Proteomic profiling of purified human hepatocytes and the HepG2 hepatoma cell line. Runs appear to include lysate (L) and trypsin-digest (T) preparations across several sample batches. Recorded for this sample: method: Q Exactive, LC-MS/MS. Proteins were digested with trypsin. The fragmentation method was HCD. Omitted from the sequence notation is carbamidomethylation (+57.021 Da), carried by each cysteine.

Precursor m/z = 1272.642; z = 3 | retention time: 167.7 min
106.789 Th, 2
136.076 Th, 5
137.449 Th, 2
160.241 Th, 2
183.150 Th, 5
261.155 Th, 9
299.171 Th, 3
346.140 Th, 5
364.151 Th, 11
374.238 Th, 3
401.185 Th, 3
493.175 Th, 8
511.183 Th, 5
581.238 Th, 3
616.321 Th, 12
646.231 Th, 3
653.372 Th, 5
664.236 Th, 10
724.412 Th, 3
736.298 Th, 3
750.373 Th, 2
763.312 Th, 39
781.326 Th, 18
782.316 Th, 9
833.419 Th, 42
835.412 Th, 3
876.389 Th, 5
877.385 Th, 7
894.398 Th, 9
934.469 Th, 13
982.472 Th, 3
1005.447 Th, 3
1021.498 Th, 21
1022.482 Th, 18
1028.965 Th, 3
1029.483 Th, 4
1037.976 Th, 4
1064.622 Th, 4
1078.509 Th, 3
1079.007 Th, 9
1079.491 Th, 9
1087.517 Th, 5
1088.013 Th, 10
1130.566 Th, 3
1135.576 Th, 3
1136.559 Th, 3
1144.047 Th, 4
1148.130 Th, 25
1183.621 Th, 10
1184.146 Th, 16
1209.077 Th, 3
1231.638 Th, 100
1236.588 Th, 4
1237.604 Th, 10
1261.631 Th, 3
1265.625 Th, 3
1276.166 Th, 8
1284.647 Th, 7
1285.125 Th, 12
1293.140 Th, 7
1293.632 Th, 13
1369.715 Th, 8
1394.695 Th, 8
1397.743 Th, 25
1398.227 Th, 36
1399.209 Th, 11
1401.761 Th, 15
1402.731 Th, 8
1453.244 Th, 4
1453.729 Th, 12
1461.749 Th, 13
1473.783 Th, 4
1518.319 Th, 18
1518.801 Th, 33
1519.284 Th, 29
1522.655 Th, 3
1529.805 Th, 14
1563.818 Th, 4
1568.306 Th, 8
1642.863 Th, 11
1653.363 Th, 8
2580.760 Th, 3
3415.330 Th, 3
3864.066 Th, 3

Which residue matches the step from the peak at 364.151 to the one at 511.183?
Delta = 147.032; match: methionine (M) with oxidation (residue mass 147.035).

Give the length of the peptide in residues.
Peptide length = 37 residues.

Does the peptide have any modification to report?
Yes. What should be reported: oxidation on M4.

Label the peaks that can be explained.
261.155 y2 +NK, 374.238 y3 +I, 833.419 y7, 934.469 y8 +T, 1021.498 y9 +S, 1231.638 y11 +PI, 616.321 y11++, 1401.761 y13 +GL, 1529.805 y15 +GA, 1642.863 y16 +L, 1148.130 y22++, 1276.166 y25++ +GQA, 1397.743 y28++ +GGE, 1461.749 y29++ +Q, 1518.319 y30++ +L, 1653.363 y33++ +GNV, 364.151 b3 +EAY, 511.183 b4 +M(+15.99), 781.326 b7 +GNV, 894.398 b8 +L, 1079.491 b10 +QG, 1037.976 b20++, 1087.517 b21++ +V, 1144.047 b22++ +L, 1236.588 b25++ +GAG, 1293.140 b26++ +L, 1398.227 b28++ +PI, 1453.244 y29-NH3++, 346.140 b3-H2O, 493.175 b4-H2O, 664.236 b6-H2O, 763.312 b7-H2O, 876.389 b8-H2O, 877.385 b8-NH3, 1005.447 b9-NH3, 1028.965 b20-H2O++, 1029.483 b20-NH3++, 1078.509 b21-H2O++, 1079.007 b21-NH3++, 1284.647 b26-NH3++, 299.171 int(LQG), 653.372 int(PTRQAV), 136.076 immonium Y, 1088.013 b21++ 13C, 1293.632 b26++ 13C

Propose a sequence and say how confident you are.
EAYM(+15.99)GNVLQGGEGQAPTRQAVLGAGLPISTPCTTINK
Probability correct: 0.99
Also possible: none

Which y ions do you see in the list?
y2, y3, y7, y8, y9, y11, y13, y15, y16, y22, y25, y28, y29, y30 and y33.

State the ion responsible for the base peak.
What appears at m/z 1231.638 is y11, namely the last 11 residues (PISTPCTTINK), charge 1+.

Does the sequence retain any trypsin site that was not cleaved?
The sequence shows 1: after R18.

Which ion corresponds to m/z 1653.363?
The ion y33++ gives the peak at m/z 1653.363; it corresponds to the last 33 residues (GNVLQGGEGQAPTRQAVLGAGLPISTPCTTINK), charge 2+.